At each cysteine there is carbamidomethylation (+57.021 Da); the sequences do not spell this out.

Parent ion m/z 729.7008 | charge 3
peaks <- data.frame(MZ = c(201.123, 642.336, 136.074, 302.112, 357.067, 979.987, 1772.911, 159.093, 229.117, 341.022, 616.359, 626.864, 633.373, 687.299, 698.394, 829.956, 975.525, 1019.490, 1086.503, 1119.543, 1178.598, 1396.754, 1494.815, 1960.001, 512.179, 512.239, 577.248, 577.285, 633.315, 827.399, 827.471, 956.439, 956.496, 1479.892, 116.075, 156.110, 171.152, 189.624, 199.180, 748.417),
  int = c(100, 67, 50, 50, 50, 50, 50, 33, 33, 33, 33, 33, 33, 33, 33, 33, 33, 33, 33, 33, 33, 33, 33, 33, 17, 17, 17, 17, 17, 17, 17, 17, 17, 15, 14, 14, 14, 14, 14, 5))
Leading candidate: EVWDYVLNVLELHGVMDR, probability 0.90
Mods: none
Chemical formula: C99H151N25O29S
Monoisotopic mass: 2186.0830 Da
Mass error: -1.1 ppm
Share of listed intensity explained: 34%
Cleavages seen: 5 of 17
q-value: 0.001
Precursor neutral mass: 2186.081 Da
Order taken from the database: E1-V2, D4-Y5, V6-N8, V9-H13, G14-R18
Annotation:
ion	m/z
a2	201.123
imm(Y)	136.074
y16(2+)	979.987
y15	1772.911
imm(W)	159.093
b2	229.117
b8	1019.490
y13	1494.815
y5	577.285
y11-NH3(2+)	633.315

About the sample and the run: Sample conditions: organism: Schwanniomyces etchellsii; strain: CECT 11406; material: yeast cells. For digestion, trypsin was used. Instrument for these spectra: TripleTOF 6600+.